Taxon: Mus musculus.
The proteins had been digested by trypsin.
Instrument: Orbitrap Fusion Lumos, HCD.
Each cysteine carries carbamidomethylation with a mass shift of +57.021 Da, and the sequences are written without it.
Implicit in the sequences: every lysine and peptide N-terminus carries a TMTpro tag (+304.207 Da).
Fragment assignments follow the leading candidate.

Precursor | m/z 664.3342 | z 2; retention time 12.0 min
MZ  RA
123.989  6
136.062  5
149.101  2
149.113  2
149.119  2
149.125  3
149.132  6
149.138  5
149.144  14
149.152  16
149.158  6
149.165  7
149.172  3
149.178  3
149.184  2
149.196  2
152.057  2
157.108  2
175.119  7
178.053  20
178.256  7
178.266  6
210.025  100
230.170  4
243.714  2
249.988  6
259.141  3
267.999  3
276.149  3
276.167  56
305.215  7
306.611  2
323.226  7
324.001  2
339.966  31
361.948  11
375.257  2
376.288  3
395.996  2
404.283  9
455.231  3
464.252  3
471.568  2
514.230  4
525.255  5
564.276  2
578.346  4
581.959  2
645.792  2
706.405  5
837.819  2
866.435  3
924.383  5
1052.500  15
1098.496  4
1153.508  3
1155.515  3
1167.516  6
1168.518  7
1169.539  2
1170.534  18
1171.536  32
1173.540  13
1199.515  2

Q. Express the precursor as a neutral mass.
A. First m/z − 1.00728, then × 2: 1326.654 Da.

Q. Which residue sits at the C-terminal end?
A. R (arginine).

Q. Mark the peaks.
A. 157.108 -> y1-H2O | 175.119 -> y1 | 259.141 -> y2-NH3 | 276.167 -> y2 | 305.215 -> intact tag | 376.288 -> a1 | 404.283 -> b1 | 578.346 -> b3 | 706.405 -> b4 | 866.435 -> b5 | 924.383 -> y8 | 1052.500 -> b7

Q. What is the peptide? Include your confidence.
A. VSSQCADTR
Certainty: 99%

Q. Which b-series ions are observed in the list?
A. b1, b3, b4, b5 and b7.